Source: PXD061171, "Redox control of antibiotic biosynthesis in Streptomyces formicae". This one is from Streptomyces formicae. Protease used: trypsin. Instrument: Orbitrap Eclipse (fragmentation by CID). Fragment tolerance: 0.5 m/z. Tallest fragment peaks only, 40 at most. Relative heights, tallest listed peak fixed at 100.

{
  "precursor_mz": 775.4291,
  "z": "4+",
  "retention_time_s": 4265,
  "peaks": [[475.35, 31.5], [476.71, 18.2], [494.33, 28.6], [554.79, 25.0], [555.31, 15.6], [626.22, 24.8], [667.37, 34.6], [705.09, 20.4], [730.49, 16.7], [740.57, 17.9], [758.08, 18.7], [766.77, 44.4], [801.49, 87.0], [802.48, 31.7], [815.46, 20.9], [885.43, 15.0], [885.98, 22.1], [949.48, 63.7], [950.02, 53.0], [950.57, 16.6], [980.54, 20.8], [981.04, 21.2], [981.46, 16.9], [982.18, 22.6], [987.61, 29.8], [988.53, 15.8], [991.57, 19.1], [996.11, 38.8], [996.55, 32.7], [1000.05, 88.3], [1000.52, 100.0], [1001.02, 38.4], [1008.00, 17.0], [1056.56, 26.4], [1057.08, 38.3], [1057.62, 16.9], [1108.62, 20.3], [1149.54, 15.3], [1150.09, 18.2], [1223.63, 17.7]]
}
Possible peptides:
  [TMTpro]-VAPGTAWITGANK[TMTpro]DGVHAENVVAGR [0.90]
PTMs: a TMTpro tag on the N-terminus and a TMTpro tag on K13; Formula: C124[13C]14H222N36[15N]4O40; Calculated monoisotopic mass: 3097.6918 Da; Bonds covered: 10 of 24; Taxon: Streptomyces formicae; Precursor neutral mass: 3097.687 Da; Stretches of unproven order: V1-A2, P3-T5, G10-A11, N12-K13, G15-H17, A18-R25
Ions assigned:
- y8+, 815.46
- y11+, 1108.62
- y11++, 554.79
- y12+, 1223.63
- y14++, 885.98
- y16++, 949.48
- y17++, 1000.52
- y17+++, 667.37
- y18++, 1057.08
- y18+++, 705.09
- y19++, 1150.09
- y19+++, 766.77
- b2+, 475.35
- b5+, 730.49
- b6+, 801.49
- b7+, 987.61
- b7++, 494.33
- b14++, 996.11
- b6+ isotope, 802.48
- b7+ isotope, 988.53